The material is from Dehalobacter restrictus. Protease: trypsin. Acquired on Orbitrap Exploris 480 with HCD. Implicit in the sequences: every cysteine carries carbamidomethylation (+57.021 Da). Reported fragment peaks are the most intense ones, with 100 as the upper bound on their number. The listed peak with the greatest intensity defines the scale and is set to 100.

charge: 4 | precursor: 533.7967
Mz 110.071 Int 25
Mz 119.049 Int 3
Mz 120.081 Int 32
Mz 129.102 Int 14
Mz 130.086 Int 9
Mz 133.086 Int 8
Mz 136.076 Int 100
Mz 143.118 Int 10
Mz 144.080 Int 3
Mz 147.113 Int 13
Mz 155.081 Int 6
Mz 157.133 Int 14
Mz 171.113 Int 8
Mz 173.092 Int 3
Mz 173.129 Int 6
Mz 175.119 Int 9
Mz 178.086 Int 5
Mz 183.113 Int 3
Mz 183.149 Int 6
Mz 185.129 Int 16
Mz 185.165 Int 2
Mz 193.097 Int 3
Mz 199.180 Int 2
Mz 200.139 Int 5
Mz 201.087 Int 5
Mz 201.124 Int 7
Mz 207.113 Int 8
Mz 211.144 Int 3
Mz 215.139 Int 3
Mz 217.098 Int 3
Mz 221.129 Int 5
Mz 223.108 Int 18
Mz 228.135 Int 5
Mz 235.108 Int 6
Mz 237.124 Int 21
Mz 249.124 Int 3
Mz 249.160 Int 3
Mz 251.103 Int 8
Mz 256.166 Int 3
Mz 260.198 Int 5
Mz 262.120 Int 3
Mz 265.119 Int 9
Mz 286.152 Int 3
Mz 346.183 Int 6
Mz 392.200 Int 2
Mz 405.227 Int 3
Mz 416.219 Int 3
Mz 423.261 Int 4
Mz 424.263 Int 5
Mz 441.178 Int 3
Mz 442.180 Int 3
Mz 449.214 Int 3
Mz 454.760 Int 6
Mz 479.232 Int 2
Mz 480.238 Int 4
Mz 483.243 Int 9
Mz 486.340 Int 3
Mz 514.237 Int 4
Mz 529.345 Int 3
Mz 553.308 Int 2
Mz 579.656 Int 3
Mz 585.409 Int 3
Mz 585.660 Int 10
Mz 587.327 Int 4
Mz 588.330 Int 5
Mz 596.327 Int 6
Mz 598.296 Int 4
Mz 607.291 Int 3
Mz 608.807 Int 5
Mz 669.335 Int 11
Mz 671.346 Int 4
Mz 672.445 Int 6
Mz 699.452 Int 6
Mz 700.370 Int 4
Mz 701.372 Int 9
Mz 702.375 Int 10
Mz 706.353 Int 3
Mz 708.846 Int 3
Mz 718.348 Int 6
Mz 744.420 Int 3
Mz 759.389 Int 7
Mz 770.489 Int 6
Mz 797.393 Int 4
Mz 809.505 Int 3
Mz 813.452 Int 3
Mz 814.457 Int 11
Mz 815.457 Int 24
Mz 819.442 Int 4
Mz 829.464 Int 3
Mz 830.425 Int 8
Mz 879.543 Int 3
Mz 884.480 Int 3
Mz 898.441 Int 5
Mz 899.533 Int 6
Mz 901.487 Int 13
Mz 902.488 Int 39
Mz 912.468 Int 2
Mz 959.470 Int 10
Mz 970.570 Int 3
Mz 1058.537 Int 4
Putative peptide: TYIPGIGHNLQEHSVVLVR
Chance of being right: 80%
Alternatives: none of these (20%)
Ion assignments:
- y1+, 175.119
- y4+, 486.340
- y5+, 585.409
- y6+, 672.445
- y7+, 809.505
- y13++, 744.420
- y15++, 829.464
- y15+++, 553.308
- y16+++, 585.660
- b2+, 265.119
- b7+, 702.375
- a2+, 237.124
- internal GIG, 228.135
- Imm-H, 110.071
- Imm-Y, 136.076